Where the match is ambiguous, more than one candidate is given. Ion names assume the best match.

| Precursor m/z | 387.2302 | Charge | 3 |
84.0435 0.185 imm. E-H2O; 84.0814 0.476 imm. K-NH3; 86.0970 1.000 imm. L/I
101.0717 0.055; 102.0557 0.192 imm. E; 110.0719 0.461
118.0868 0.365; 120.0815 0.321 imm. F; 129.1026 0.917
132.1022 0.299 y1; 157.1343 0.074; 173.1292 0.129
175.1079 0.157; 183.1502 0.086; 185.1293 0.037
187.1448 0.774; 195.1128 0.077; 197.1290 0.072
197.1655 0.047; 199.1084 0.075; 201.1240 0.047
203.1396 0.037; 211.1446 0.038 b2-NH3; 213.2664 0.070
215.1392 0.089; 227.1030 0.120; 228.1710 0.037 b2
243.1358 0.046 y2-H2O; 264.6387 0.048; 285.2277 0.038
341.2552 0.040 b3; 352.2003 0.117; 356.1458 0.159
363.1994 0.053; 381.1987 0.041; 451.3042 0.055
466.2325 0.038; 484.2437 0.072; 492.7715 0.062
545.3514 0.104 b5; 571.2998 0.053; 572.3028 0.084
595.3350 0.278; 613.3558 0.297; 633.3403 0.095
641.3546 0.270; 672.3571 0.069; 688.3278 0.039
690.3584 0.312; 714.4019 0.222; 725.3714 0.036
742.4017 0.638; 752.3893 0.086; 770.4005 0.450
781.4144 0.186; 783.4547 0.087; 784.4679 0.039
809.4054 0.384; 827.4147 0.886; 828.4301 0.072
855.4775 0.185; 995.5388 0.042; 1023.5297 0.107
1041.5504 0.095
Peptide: KVIGFKPEEI
Conf.: 90%
Chemical formula: C55H90N12O15
Calculated mass: 1158.6649 Da
Precursor error: +3.4 ppm
Explained intensity: 23%
Cleavages seen: 4 of 9
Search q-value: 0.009
Measured neutral mass: 1158.669 Da
Residues whose order the peaks leave open: K1-V2, G4-F5, K6-E9

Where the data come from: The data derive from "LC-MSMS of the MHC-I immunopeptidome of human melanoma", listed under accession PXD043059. Source organism: Homo sapiens. Recorded for this sample: extract: MHC class I immunoprecipitated peptides. The analysis was done without digesting the sample with a protease. Instrument: orbitrap.